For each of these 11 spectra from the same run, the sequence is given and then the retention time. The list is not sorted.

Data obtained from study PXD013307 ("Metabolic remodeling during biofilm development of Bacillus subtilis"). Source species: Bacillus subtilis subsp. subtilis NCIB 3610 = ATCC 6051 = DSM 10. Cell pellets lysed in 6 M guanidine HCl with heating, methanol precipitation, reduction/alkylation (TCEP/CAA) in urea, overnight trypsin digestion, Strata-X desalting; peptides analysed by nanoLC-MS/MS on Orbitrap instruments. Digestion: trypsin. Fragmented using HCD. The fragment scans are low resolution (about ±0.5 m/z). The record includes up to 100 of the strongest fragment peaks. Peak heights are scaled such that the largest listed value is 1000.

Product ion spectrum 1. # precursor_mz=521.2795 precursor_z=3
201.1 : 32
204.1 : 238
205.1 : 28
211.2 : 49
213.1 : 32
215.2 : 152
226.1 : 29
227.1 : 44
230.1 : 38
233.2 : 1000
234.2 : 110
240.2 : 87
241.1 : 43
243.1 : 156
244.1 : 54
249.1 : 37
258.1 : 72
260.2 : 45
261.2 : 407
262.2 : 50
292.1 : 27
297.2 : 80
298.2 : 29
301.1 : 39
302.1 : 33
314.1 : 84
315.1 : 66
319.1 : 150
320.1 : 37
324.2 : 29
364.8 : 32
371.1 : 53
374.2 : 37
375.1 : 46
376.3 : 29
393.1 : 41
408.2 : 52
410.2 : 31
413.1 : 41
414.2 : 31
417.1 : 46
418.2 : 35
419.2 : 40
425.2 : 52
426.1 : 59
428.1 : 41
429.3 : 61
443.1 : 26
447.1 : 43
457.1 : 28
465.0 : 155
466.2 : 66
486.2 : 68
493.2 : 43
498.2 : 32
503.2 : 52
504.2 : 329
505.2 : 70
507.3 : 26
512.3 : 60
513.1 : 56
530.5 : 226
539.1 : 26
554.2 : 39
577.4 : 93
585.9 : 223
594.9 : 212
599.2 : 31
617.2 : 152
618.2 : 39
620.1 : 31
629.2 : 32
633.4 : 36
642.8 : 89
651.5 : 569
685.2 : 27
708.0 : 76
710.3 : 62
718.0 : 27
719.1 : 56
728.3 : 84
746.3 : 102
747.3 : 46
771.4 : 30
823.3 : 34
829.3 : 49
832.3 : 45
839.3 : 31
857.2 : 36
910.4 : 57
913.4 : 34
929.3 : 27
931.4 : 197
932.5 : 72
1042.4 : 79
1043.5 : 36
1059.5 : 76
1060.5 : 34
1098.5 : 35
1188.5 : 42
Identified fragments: y2 (204.1), y3 (319.1), y4 (447.1), y5 (504.2), y6 (617.2), y7 (746.3), y9 (931.4), y10 (1059.5), y10^2 (530.5), y11 (1188.5), y11^2 (594.9), y12^2 (651.5), b2 (261.2), b3 (374.2), b4 (503.2), y3-18 (301.1), y11-18^2 (585.9), b2-18 (243.1), a2 (233.2), y12-17^2 or y12-18^2 (642.8), y5 iso1 (505.2), y6 iso1 (618.2), y7 iso1 (747.3), y9 iso1 (932.5), y10 iso1 (1060.5)
Plausible peptides:
1. FIIEQGQEIGKDGK - high, 99%
Recorded at 30.6 min

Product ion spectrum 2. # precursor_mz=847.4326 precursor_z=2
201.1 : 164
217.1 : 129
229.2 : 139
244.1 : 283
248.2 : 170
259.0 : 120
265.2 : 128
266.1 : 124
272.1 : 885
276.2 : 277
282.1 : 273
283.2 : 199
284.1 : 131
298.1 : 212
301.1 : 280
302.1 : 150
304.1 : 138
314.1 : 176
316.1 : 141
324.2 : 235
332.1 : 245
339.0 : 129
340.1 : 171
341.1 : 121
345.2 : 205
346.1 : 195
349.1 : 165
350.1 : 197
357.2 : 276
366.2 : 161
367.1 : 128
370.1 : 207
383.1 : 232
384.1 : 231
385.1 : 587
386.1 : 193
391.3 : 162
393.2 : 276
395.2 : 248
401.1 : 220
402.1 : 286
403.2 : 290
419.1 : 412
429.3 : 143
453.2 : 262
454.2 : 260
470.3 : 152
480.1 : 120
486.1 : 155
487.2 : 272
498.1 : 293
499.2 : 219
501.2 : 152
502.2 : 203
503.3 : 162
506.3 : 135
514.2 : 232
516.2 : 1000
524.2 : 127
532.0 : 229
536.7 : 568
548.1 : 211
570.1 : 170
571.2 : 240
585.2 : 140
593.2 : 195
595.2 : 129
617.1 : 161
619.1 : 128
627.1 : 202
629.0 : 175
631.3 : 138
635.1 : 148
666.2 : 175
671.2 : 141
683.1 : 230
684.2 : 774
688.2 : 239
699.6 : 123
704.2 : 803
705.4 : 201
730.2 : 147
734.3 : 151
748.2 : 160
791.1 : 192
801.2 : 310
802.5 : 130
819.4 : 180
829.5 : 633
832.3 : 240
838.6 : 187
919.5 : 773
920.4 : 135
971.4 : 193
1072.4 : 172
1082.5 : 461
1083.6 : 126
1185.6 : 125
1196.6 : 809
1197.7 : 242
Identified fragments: y3 (393.2), y4 (506.3), y6 (704.2), y7 (832.3), y8 (919.5), y9 (1082.5), y10 (1196.6), b3 (272.1), b4 (385.1), b5 (498.1), b6-17 (595.2), a3 (244.1), a4 (357.2), a5 (470.3), prec-18^2 (838.6), b4 iso1 (386.1), y6 iso1 (705.4), y8 iso1 (920.4), y9 iso1 (1083.6), y10 iso1 (1197.7)
Plausible peptides:
1. AAEILNYSQPTISMR - high, 99%
Recorded at 42.3 min

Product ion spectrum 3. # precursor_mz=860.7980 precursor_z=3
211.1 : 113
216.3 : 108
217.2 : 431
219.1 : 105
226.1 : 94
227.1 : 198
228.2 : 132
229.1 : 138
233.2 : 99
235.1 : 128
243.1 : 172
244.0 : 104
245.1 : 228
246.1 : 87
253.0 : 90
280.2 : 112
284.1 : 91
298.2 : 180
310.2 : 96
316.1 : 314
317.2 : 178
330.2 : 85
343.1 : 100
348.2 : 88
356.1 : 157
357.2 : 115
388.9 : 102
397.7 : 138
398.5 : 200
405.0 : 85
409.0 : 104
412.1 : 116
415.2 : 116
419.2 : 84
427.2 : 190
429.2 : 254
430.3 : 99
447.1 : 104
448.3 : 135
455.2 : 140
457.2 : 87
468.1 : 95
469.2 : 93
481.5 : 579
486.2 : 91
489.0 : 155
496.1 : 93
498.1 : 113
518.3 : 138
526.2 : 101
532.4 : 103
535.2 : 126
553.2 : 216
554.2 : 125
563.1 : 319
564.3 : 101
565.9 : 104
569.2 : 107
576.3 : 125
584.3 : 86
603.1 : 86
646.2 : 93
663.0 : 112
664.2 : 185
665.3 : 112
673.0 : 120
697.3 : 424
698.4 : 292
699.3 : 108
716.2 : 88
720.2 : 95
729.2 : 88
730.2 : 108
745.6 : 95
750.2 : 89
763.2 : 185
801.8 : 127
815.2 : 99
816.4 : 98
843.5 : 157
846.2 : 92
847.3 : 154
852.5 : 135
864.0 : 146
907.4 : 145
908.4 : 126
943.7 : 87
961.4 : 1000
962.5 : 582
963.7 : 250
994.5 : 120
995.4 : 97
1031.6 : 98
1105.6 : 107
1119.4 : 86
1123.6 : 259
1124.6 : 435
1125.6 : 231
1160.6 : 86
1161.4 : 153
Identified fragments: y4 (448.3), y5 (535.2), y6 (664.2), y7 (763.2), y9 (961.4), y9^2 (481.5), y10 (1124.6), y10^2 (563.1), b3 (356.1), b4 (455.2), b5 (584.3), b6 (697.3), b8 (907.4), b9 (994.5), b10 (1123.6), b10-18 (1105.6), b13^2 or y13^2 (729.2), y9 iso1 (962.5), b9 iso1 (995.4), y10 iso1 (1125.6)
Plausible peptides:
1. KLNVELPLSEVFSYPTVESMAVK - high, 98%
Recorded at 61.7 min

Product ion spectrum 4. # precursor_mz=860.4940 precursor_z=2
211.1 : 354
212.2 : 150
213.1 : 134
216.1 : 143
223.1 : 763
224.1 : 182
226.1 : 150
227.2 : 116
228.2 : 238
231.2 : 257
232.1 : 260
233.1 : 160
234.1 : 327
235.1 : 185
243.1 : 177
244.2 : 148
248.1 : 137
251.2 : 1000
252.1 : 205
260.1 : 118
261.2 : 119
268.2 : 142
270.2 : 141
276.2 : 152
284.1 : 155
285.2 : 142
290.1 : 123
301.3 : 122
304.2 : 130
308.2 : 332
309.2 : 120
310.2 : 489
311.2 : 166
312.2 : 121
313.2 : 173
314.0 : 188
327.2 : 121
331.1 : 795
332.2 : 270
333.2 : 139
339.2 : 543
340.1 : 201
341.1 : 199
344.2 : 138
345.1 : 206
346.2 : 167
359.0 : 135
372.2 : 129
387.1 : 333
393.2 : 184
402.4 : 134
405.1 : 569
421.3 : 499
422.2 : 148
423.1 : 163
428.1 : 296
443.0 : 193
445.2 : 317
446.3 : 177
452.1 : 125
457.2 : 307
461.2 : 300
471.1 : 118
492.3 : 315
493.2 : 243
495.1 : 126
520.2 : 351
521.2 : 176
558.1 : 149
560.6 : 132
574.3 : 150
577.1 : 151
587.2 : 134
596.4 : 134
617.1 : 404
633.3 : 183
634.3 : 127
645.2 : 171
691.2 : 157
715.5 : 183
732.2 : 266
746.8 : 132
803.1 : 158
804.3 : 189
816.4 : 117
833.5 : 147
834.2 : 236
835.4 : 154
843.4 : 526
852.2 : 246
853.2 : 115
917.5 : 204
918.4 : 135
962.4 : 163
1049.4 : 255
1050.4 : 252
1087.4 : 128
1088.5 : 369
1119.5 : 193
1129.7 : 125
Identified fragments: y2 (234.1), y3 (331.1), y4 (445.2), y5 (558.1), y6 (645.2), y7 (732.2), y11 (1087.4), b2 (251.2), b3 (308.2), b4 (421.3), b5 (520.2), b6 (633.3), b8 (804.3), b9 (917.5), b3-18 (290.1), a2 (223.1), a5 (492.3), b4 iso1 (422.2), b9 iso1 (918.4)
Plausible peptides:
1. HLGLVLGNLASSLNPSK - high, 99%
Recorded at 50.4 min

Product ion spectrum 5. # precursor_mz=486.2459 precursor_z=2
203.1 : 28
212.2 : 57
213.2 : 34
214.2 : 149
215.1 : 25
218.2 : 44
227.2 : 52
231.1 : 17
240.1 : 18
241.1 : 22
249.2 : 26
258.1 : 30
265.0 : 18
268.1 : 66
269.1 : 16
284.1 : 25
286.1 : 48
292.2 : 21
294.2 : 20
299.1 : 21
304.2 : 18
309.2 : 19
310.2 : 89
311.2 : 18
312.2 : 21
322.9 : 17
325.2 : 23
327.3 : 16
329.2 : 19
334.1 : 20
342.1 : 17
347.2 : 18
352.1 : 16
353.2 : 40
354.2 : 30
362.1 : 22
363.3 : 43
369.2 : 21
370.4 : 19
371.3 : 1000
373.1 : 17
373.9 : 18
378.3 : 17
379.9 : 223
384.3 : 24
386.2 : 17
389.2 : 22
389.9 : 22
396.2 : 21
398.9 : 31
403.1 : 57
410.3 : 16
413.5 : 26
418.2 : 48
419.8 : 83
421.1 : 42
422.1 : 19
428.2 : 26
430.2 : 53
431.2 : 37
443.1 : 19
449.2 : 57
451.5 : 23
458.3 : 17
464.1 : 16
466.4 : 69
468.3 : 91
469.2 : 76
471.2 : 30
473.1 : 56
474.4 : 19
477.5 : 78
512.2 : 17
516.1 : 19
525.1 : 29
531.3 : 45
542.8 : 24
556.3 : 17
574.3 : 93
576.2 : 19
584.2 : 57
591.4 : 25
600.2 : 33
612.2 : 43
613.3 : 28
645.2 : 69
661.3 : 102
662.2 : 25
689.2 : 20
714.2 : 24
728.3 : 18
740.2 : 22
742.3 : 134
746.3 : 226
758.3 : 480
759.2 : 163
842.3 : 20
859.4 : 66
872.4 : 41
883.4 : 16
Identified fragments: y2 (310.2), y3 (473.1), y4 (574.3), y5 (661.3), y6 (758.3), y6^2 (379.9), y7 (872.4), b2 (214.2), y2-18 (292.2), b3-17 (294.2), b6-17 (645.2), y6 iso1 (759.2)
Plausible peptides:
1. VNPSTYYK - high, 99%
Recorded at 22.2 min

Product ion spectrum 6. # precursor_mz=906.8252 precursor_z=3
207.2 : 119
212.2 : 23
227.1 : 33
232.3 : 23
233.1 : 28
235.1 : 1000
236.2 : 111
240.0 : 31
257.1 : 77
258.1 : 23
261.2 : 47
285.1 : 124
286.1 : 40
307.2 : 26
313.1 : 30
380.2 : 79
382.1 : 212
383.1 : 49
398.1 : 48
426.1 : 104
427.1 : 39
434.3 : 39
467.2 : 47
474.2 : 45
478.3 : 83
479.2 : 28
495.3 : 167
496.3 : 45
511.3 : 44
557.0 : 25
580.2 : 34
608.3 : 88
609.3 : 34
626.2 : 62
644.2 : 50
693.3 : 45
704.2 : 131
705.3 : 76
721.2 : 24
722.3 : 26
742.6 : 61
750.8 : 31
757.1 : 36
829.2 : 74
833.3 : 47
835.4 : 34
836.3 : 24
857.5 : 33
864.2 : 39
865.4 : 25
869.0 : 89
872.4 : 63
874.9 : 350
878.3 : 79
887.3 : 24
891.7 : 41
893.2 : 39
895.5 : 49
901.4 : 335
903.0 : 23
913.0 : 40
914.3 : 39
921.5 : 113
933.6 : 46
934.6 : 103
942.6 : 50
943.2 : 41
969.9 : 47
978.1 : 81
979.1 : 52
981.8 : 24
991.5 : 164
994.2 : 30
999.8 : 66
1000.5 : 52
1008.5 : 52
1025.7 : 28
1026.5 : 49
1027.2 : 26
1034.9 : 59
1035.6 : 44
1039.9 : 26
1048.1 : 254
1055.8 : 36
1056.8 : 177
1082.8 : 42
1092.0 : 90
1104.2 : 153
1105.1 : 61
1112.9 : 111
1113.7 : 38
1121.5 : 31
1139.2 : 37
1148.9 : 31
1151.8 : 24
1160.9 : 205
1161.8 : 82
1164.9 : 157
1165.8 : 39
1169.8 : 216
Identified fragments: y4 (478.3), y6 (704.2), y7 (833.3), y20^2 (1112.9), y23^3 (874.9), b2 (235.1), b3 (382.1), b5 (608.3), b7 (835.4), b19^2 (1056.8), b17-18^2 (934.6), a2 (207.2), b4 or b9^2 (495.3), b3 iso1 (383.1), y4 iso1 (479.2), b5 iso1 (609.3), y6 iso1 (705.3)
Plausible peptides:
1. PHFLILNGPNVNRLGSREPEVFGR - high, 99%
Recorded at 43.4 min

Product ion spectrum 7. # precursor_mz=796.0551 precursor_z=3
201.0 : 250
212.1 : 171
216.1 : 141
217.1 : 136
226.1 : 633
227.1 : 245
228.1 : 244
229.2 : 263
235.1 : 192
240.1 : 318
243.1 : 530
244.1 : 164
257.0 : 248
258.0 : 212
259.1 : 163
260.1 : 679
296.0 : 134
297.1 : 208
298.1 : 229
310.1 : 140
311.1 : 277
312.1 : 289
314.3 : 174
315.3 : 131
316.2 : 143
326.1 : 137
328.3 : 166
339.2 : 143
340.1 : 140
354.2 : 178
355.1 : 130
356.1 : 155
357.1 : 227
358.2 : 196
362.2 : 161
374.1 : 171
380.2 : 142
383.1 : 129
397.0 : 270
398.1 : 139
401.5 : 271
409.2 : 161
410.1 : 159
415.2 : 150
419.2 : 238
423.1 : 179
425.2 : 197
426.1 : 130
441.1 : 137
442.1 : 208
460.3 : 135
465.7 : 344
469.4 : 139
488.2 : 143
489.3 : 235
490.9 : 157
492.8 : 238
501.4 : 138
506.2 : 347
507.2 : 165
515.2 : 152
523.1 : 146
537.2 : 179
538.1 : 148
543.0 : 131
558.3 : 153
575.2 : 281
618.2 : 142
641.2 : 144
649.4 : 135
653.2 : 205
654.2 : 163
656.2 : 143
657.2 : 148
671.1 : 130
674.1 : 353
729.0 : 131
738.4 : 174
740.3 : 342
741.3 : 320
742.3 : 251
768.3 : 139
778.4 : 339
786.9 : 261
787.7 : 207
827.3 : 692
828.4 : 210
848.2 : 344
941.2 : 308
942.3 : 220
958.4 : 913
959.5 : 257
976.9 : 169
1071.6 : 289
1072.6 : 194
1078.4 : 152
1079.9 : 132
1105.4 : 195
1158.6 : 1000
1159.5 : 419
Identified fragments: y3 (362.2), y4 (419.2), y5 (506.2), y6 (653.2), y7 (740.3), y8 (827.3), y9 (958.4), y10 (1071.6), y11 (1158.6), y14^2 (729.0), b2 (260.1), b3 (374.1), b5 (575.2), b6 (674.1), b17^2 (941.2), b3-17 (357.1), b6-18 (656.2), b4 or y5-18 (488.2), y8 iso1 (828.4), y9 iso1 (959.5), y10 iso1 (1072.6), y11 iso1 (1159.5)
Plausible peptides:
1. MQNNSVQQANISIMSSFSGSKK - high, 99%
Recorded at 40.0 min

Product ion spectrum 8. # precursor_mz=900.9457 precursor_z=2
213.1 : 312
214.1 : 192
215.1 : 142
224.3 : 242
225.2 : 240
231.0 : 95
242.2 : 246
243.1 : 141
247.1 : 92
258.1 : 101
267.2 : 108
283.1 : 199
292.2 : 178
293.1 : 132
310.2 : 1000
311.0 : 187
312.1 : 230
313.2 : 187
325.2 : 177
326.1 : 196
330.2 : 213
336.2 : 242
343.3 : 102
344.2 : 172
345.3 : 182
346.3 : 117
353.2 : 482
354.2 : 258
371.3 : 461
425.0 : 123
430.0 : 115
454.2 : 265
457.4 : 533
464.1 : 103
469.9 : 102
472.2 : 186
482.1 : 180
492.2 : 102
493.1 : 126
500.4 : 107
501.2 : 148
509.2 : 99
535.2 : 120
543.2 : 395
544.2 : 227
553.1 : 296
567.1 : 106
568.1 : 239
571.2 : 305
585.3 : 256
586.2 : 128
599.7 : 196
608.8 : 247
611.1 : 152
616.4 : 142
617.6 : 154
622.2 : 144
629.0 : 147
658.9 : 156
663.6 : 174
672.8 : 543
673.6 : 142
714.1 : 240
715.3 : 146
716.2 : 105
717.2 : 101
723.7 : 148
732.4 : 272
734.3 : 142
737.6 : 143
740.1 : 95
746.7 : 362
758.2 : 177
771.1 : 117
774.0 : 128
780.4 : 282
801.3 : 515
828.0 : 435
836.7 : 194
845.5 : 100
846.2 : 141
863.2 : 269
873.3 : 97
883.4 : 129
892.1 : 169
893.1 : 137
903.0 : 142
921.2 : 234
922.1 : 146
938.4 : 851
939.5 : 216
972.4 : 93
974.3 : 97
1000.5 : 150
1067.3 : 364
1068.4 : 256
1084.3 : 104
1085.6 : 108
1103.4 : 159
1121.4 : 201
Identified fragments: y2 (310.2), y3 (457.4), y4 (585.3), y5 (714.1), y6 (801.3), y7 (938.4), y8 (1067.3), b2 (242.2), b3 (371.3), b4 (472.2), b5 (571.2), b6 (734.3), b8 (1000.5), b11^2 (672.8), b12^2 (746.7), y2-18 (292.2), b2-18 (224.3), b3-18 (353.2), b4-18 (454.2), b7-18 (845.5), a3 (343.3), b13^2 or y13-18^2 (828.0), prec-18^2 (892.1), y4 iso1 (586.2), y5 iso1 (715.3), y7 iso1 (939.5), y8 iso1 (1068.4)
Plausible peptides:
1. KLETVYEHSEQFYK - high, 99%
Recorded at 28.2 min

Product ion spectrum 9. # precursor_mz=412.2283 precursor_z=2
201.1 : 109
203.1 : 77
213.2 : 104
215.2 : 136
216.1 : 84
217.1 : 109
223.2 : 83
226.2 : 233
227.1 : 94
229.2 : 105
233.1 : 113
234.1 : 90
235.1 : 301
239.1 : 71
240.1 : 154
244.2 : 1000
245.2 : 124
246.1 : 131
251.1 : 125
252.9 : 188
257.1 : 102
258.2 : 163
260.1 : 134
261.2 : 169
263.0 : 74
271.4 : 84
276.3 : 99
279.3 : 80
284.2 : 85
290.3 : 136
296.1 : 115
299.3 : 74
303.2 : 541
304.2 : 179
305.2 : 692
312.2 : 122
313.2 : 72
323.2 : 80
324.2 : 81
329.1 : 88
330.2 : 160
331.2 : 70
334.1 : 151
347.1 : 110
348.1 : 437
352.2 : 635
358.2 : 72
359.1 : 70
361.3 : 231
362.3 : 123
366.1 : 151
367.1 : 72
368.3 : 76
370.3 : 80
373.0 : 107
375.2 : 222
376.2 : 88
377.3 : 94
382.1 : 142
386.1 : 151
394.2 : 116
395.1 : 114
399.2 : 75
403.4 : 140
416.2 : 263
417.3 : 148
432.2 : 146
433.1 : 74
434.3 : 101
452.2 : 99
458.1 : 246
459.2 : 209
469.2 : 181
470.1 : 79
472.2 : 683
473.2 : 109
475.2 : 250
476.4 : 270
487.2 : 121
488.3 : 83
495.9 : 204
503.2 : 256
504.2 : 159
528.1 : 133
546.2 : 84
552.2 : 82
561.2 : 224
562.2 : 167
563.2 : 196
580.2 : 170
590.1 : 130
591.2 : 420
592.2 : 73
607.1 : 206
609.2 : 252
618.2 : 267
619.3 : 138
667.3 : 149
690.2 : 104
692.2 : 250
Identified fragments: y2 (244.2), y3 (375.2), y4 (472.2), y5 (609.2), y5^2 (305.2), b2 (215.2), b3 (352.2), b5 (580.2), y3-17 (358.2), b3-18 (334.1), a3 (324.2), y4 iso1 (473.2)
Plausible peptides:
1. TLHPMPK - high, 99%
Recorded at 19.2 min

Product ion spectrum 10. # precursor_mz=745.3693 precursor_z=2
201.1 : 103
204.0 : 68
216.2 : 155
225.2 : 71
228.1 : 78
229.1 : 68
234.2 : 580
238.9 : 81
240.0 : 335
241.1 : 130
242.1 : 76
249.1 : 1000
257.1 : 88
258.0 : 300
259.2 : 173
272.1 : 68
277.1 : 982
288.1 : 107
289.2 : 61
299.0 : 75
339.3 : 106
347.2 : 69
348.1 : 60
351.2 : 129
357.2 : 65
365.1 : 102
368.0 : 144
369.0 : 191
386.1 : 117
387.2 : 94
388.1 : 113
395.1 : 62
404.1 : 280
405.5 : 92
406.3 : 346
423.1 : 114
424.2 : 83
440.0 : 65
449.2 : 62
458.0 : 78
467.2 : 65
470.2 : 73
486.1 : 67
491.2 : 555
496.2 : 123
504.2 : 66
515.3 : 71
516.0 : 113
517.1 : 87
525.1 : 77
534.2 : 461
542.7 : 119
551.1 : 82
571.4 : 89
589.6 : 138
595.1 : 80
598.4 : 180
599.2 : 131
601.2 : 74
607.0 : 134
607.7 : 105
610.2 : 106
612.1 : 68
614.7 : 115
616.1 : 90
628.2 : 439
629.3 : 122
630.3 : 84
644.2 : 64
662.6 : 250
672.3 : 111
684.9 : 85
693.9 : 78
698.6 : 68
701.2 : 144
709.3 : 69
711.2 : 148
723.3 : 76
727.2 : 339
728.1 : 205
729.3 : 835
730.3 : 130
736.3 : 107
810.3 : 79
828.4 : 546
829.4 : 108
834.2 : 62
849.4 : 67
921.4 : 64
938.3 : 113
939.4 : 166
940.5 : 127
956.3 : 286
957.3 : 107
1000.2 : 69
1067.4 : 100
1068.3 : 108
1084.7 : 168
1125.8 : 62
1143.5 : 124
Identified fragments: y2 (234.2), y3 (347.2), y4 (404.1), y5 (491.2), y6 (628.2), y7 (729.3), y8 (828.4), y9 (956.3), y10 (1084.7), b2 (277.1), b3 (406.3), b4 (534.2), b10 (1143.5), y4-18 (386.1), y8-18 (810.3), y9-17 (939.4), b3-18 (388.1), b5-18 (644.2), a2 (249.1), prec-18^2 (736.3), y6 iso1 (629.3), y7 iso1 (730.3), y8 iso1 (829.4), y9-17 iso1 (940.5), y9 iso1 (957.3)
Plausible peptides:
1. FEEQQVTHSGISK - high, 99%
Recorded at 22.2 min

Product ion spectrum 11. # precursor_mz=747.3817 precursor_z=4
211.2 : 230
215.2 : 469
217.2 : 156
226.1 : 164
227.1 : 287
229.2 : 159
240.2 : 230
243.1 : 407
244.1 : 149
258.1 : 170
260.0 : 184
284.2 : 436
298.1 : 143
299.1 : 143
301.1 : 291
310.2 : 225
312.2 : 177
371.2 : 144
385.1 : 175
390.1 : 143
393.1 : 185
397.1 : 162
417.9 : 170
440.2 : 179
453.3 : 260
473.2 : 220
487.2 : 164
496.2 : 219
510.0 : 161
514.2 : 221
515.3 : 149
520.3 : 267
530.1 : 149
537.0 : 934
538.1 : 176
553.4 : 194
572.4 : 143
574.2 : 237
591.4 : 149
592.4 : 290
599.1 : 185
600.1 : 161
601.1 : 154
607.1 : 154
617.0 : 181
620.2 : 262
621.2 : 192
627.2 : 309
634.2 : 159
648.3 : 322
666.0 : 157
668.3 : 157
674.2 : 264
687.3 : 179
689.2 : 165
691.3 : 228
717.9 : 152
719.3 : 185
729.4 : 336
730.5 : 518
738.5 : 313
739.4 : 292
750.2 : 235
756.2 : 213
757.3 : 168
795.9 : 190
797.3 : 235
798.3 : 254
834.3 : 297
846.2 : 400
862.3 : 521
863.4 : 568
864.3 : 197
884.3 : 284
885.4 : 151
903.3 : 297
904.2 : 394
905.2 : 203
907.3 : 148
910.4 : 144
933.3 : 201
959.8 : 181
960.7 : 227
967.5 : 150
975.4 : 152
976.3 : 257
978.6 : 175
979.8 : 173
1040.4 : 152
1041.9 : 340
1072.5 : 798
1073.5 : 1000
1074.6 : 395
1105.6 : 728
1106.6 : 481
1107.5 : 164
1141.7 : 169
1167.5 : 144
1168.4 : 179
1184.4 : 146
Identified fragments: y4 (520.3), y5 (648.3), y7 (907.3), y9 (1105.6), y14^2 (846.2), y15^2 (903.3), y17^2 (1041.9), b2 (215.2), b7 (834.3), y6-18 (729.4), b18^2 or a9 (1040.4), y9 iso1 (1106.6)
Plausible peptides:
1. TIYDNVQAYLDTLENKPTC[+57.0215]VQVFVR - high, 99%
Recorded at 60.0 min